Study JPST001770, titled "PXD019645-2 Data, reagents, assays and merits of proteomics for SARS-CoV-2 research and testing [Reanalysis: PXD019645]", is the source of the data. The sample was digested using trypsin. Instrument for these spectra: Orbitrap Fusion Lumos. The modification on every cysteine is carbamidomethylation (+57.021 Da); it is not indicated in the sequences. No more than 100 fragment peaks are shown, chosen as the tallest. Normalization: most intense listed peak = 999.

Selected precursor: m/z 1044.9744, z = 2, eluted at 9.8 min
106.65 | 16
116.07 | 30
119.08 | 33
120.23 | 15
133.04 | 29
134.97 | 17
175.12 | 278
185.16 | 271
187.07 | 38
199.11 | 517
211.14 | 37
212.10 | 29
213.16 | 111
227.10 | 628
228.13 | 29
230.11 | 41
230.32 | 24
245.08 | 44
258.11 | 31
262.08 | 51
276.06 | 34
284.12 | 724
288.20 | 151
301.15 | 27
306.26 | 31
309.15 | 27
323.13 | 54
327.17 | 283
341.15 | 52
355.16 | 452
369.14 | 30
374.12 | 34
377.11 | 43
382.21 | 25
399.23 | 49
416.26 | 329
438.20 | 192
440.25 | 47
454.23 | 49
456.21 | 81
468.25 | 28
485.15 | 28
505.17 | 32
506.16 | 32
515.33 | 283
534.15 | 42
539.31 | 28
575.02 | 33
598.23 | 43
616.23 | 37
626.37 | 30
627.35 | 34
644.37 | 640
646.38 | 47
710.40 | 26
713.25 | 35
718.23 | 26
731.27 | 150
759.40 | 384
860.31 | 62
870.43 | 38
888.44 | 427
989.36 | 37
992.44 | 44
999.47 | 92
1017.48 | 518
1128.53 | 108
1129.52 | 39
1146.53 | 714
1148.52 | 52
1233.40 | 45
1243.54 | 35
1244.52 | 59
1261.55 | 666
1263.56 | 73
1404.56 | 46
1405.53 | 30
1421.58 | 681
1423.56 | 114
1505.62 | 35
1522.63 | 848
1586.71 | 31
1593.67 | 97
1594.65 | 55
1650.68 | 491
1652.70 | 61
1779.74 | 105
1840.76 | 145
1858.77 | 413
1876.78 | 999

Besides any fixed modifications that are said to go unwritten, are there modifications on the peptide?
No, there is none to report.

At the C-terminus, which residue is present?
Arginine (R)

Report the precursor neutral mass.
A neutral mass of 2087.934 Da follows from (m/z − 1.00728) × 2.

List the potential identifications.
VLPEGATCDEEEDEVQLR (secure, 99%)

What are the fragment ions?
175.12 is y1 | 288.20 is y2 | 416.26 is y3 | 515.33 is y4 | 644.37 is y5 | 759.40 is y6 | 888.44 is y7 | 1017.48 is y8 | 1146.53 is y9 | 1261.55 is y10 | 1421.58 is y11 | 1522.63 is y12 | 1593.67 is y13 | 1650.68 is y14 | 1779.74 is y15 | 1876.78 is y16 | 213.16 is b2 | 399.23 is y3-NH3 | 627.35 is y5-NH3 | 870.43 is y7-H2O | 999.47 is y8-H2O | 1243.54 is y10-H2O | 1244.52 is y10-NH3 | 1404.56 is y11-NH3 | 1858.77 is y16-H2O | 185.16 is a2 | 187.07 is internal EG | 199.11 is internal PE-CO | 211.14 is internal LP | 212.10 is internal GAT-H2O | 227.10 is internal PE | 228.13 is internal VQ | 230.11 is internal GAT | 245.08 is internal DE | 258.11 is internal EGA | 262.08 is internal TC | 276.06 is internal CD | 284.12 is internal PEG | 355.16 is internal PEGA | 374.12 is internal DEE | 377.11 is internal TCD | 456.21 is internal PEGAT | 506.16 is internal TCDE | 534.15 is internal CDEE | 133.04 is imm C(cam)